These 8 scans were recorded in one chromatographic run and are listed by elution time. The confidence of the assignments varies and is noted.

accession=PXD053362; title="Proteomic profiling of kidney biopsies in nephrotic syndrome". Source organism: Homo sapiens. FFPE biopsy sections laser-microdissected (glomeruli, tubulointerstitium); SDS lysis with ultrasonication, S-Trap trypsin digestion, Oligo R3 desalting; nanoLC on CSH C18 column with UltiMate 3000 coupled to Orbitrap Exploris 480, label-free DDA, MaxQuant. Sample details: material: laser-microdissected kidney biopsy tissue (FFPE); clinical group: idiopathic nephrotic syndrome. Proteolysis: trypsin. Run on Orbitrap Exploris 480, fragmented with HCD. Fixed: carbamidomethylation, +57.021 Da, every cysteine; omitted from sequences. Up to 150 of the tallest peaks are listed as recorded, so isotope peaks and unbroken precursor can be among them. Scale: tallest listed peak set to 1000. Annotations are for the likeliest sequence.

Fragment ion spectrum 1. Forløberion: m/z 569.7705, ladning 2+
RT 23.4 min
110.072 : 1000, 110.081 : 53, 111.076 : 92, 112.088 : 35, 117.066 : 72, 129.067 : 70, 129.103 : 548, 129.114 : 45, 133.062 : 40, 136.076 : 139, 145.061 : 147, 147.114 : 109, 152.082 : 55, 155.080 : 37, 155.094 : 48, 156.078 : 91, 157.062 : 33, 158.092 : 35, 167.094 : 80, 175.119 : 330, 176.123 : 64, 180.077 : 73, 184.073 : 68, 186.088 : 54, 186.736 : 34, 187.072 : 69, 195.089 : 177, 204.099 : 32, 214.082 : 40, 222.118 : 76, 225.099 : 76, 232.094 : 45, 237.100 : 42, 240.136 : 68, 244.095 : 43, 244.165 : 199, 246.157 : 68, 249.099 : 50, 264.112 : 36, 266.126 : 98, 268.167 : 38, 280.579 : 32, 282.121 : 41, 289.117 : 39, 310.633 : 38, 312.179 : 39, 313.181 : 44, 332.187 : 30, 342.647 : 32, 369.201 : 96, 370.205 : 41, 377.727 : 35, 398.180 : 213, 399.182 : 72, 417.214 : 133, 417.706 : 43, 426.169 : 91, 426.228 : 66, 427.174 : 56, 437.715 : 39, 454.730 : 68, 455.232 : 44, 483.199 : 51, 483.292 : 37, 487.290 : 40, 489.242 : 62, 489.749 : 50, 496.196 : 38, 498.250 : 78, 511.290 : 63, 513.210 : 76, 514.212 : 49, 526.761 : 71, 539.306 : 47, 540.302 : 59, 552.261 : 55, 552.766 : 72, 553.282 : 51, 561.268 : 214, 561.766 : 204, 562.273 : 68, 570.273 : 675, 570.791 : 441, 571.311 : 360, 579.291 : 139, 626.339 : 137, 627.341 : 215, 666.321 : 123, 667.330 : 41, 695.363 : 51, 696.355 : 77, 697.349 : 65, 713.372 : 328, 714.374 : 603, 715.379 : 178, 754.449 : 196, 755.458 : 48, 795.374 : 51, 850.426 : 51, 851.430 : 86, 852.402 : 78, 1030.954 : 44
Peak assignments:
  175.119 y1
  312.179 y2
  369.201 y3
  539.306 y5
  626.339 y6
  713.372 y7
  850.426 y8
  145.061 b2
  232.094 b3
  289.117 b4
  426.169 b5
  513.210 b6
  158.092 y1-NH3
  695.363 y7-H2O
  696.355 y7-NH3
  489.242 y10-NH3²⁺
  214.082 b3-H2O
  117.066 a2
  204.099 a3
  398.180 a5
  561.268 parent-NH3²⁺
  264.112 internal SGH-H2O
  282.121 internal SGH
  110.072 Imm-H
  112.088 Imm-R-NH3
  129.114 Imm-R
  111.076 Imm-H+i
  176.123 y1+i
  370.205 y3+i
  399.182 a5+i
  427.174 b5+i
  514.212 b6+i
  561.766 parent-NH3²⁺+i
  562.273 parent-NH3²⁺+2i
Proposed sequence: SGSGHSSGLGHR
P(correct): 99%

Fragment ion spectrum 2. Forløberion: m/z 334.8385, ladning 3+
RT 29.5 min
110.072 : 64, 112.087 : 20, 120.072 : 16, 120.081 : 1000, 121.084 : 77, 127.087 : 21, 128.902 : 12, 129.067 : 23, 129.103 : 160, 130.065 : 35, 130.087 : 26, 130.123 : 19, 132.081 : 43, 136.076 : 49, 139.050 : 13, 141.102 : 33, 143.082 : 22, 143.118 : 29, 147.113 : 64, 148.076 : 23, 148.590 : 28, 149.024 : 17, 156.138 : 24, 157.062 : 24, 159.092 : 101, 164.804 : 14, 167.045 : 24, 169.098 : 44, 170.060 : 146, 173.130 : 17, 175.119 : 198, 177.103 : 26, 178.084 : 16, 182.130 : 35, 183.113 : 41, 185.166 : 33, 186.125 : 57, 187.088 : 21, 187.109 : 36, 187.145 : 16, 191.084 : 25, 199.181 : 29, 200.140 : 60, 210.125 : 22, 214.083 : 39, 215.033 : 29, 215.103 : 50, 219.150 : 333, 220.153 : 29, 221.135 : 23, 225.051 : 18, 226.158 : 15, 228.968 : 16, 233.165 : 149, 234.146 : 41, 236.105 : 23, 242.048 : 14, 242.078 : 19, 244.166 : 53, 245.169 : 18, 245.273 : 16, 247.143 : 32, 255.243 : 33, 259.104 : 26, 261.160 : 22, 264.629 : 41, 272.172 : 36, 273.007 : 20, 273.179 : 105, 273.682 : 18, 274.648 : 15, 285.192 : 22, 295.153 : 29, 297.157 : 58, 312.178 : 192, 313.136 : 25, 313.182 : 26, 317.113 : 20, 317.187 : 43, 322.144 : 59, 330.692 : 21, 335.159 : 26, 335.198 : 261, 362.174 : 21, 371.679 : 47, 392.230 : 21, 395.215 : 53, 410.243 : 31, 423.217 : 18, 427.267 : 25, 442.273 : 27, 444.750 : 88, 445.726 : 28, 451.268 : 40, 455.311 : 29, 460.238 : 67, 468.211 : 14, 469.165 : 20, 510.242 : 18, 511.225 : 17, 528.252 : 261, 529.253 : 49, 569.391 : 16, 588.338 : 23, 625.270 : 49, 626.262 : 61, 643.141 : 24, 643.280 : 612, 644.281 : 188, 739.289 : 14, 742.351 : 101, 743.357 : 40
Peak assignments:
  175.119 y1
  312.178 y2
  528.252 y4
  264.629 y4²⁺
  643.280 y5
  322.144 y5²⁺
  742.351 y6
  371.679 y6²⁺
  261.160 b2
  295.153 y2-NH3
  510.242 y4-H2O
  511.225 y4-NH3
  625.270 y5-H2O
  313.136 y5-H2O²⁺
  233.165 a2
  187.109 internal VD-CO
  215.103 internal VD
  219.150 internal FV-CO
  247.143 internal FV
  362.174 internal FVD
  469.165 internal DSEH
  110.072 Imm-H
  112.087 Imm-R-NH3
  120.081 Imm-F
  121.084 Imm-F+i
  220.153 internal FV-CO+i
  313.182 y2+i
  529.253 y4+i
  644.281 y5+i
  743.357 y6+i
Proposed sequence: LFVDSEHR
P(correct): 98%

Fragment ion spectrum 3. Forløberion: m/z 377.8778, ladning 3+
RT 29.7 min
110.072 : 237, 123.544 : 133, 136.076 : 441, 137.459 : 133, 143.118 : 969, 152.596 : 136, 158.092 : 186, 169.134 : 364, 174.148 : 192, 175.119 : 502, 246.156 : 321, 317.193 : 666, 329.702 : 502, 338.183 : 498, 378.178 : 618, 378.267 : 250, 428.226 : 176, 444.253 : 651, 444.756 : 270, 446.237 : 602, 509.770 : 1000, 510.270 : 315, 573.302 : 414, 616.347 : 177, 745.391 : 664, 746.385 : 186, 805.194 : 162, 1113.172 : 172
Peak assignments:
  175.119 y1
  246.156 y2
  317.193 y3
  446.237 y4
  616.347 y6
  745.391 y7
  444.253 y8²⁺
  509.770 y9²⁺
  573.302 b5
  158.092 y1-NH3
  428.226 y4-H2O
  444.756 y8²⁺+i
  510.270 y9²⁺+i
Proposed sequence: LMK(me)EGLEAAR
P(correct): 90%

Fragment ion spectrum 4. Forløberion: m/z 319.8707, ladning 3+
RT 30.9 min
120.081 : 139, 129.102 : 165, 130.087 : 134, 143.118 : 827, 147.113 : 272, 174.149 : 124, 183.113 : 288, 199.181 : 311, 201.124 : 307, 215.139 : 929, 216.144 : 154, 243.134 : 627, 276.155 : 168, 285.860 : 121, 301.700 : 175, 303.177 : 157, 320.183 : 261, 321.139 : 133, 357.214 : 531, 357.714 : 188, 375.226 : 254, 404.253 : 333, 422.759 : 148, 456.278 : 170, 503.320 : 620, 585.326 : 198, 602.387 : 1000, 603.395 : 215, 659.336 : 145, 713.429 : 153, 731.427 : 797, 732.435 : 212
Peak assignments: nothing assigned
Proposed sequence: no reliable match

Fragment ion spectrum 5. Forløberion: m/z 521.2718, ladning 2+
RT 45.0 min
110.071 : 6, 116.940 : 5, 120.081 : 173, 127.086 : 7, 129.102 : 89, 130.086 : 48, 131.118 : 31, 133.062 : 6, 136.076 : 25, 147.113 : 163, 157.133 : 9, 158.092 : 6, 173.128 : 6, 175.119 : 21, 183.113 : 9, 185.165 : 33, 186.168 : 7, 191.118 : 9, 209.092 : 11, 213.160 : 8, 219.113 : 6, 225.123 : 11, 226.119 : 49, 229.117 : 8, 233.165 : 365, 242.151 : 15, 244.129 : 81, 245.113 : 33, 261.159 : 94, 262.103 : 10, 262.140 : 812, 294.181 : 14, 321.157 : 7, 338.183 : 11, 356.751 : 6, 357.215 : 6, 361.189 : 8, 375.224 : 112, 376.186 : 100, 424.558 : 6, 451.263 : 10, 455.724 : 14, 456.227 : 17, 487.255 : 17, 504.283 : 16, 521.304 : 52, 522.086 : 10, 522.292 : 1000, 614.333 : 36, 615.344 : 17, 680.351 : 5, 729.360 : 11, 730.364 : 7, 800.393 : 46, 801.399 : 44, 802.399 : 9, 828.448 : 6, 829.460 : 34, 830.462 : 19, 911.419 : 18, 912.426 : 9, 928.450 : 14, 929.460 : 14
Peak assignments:
  175.119 y1
  338.183 y2
  451.263 y3
  614.333 y4
  729.360 y5
  800.393 y6
  928.450 y7
  242.151 b2
  158.092 y1-NH3
  321.157 y2-NH3
  911.419 y7-NH3
  455.724 y7-H2O²⁺
  225.123 b2-NH3
  136.076 Imm-Y
  730.364 y5+i
  801.399 y6+i
  802.399 y6+2i
  912.426 y7-NH3+i
  929.460 y7+i
Proposed sequence: IQADYLYR
P(correct): 90%

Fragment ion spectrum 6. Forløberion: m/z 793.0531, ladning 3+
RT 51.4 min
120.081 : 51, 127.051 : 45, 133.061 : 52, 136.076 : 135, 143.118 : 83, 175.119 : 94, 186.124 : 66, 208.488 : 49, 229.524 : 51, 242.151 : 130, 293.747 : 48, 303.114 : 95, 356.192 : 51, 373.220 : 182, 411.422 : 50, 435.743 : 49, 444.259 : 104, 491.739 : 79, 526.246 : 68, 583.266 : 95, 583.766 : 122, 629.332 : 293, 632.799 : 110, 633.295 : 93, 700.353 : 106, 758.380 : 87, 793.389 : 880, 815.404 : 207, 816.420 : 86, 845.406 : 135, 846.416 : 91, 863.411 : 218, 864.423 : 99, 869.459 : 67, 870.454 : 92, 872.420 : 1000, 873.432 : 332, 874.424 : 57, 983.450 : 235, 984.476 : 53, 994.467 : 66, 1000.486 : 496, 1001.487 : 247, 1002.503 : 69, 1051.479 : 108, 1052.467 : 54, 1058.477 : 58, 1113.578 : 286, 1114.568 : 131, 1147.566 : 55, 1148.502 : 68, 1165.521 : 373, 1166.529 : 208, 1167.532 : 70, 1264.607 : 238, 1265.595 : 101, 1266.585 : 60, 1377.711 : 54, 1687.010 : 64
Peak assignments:
  175.119 y1
  373.220 y3
  444.259 y4
  629.332 y6
  758.380 y7
  815.404 y8
  872.420 y9
  1000.486 y10
  1113.578 y11
  700.353 b6
  863.411 b7
  994.467 b8
  1051.479 b9
  526.246 b9²⁺
  1165.521 b10
  583.266 b10²⁺
  1264.607 b11
  632.799 b11²⁺
  356.192 y3-NH3
  983.450 y10-NH3
  491.739 y10-H2O²⁺
  845.406 b7-H2O
  1148.502 b10-NH3
  242.151 internal LQ
  303.114 internal MGN
  136.076 Imm-Y
  583.766 b10²⁺+i
  633.295 b11²⁺+i
  846.416 b7-H2O+i
  1001.487 y10+i
  1166.529 b10+i
  1167.532 b10+2i
Proposed sequence: EEVK(me)EAYMGNVLQGGEGQAPTR
P(correct): 35%
Also possible: EEVKE(me)AYMGNVLQGGEGQAPTR (prob. 20%); E(me)EVKEAYMGNVLQGGEGQAPTR (prob. 20%); EE(me)VKEAYMGNVLQGGEGQAPTR (prob. 20%)
Positional isomers that this scan does not fully resolve.

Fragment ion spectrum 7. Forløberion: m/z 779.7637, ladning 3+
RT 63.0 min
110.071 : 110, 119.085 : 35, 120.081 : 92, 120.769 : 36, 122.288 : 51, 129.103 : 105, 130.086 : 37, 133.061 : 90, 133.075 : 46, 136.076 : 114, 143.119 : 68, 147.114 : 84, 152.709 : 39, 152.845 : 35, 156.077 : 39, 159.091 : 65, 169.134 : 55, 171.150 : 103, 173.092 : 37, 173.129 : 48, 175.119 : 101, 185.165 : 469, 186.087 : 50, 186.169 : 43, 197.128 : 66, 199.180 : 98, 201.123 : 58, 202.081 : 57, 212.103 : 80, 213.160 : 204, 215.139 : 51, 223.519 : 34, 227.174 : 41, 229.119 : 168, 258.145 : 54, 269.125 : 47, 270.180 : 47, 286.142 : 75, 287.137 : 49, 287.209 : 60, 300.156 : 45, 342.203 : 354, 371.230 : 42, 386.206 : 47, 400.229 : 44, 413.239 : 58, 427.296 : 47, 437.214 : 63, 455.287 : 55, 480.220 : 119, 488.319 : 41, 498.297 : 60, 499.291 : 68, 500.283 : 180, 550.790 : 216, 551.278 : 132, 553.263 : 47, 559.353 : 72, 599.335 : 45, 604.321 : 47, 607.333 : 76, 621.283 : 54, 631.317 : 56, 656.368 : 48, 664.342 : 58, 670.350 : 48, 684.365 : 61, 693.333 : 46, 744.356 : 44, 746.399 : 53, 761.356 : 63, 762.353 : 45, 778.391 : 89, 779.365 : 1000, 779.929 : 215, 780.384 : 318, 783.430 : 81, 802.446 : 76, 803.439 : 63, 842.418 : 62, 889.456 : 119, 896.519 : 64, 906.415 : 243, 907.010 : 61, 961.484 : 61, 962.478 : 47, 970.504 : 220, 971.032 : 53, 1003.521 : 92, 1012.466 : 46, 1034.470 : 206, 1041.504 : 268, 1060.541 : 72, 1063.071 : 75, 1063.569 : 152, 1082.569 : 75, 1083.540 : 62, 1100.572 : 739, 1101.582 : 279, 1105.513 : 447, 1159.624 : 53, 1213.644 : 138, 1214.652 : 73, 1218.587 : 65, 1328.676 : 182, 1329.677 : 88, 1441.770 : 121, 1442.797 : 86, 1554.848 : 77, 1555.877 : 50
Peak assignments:
  147.114 y1
  488.319 y4
  559.353 y5
  802.446 y8
  889.456 y9
  1003.521 y10
  1100.572 y11
  550.790 y11²⁺
  1213.644 y12
  607.333 y12²⁺
  1328.676 y13
  1441.770 y14
  1554.848 y15
  1063.071 y22²⁺
  213.160 b2
  270.180 b3
  684.365 b8
  783.430 b9
  896.519 b10
  129.103 y1-H2O
  130.086 y1-NH3
  1082.569 y11-H2O
  1083.540 y11-NH3
  185.165 a2
  202.081 internal SGG
  258.145 internal SAV
  287.137 internal GASA
  342.203 internal LLD
  371.230 internal SAVL
  455.287 internal LLDL
  186.169 a2+i
  1063.569 y22²⁺+i
  1101.582 y11+i
  1214.652 y12+i
  1329.677 y13+i
Proposed sequence: LVGQGASAVLLDLPNSGGEAQAK(me)K
P(correct): 85%

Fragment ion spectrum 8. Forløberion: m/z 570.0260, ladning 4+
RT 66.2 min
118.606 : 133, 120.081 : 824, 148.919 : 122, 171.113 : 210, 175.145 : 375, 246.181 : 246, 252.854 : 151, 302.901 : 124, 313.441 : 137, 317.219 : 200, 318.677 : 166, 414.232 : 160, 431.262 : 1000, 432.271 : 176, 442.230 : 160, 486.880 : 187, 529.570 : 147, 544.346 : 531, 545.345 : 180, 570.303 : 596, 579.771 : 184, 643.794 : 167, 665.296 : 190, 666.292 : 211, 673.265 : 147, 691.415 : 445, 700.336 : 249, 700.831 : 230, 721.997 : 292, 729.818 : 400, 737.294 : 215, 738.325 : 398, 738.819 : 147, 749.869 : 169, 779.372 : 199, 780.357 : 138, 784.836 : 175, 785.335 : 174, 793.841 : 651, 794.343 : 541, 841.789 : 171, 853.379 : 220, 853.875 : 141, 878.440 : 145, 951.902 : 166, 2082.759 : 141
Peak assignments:
  246.181 y2
  317.219 y3
  691.415 y7
  171.113 b2
  673.265 b12²⁺
  729.818 b13²⁺
  793.841 b14²⁺
  784.836 b14-H2O²⁺
  120.081 Imm-F
  785.335 b14-H2O²⁺+i
  794.343 b14²⁺+i
Proposed sequence: GIHMQGLGCDEM(ox)LQGFAVAVK
P(correct): 50%
Also possible: GIHM(ox)QGLGCDEMLQGFAVAVK (prob. 30%)
Positional isomers that this scan does not fully resolve.